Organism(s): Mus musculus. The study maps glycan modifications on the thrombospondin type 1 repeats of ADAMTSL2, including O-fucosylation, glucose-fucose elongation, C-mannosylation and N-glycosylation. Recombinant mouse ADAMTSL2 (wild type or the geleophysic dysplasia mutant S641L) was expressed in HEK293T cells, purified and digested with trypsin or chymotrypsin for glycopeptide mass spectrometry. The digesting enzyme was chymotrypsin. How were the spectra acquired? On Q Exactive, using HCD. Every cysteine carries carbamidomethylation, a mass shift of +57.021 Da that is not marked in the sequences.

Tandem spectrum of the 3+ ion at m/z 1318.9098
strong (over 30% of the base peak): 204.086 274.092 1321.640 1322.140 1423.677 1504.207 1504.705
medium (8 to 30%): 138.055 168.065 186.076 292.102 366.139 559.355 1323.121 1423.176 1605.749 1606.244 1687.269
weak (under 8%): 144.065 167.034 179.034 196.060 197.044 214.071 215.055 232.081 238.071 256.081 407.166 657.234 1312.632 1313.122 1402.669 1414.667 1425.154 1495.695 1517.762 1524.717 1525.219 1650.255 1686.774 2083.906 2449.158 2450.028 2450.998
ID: no confident match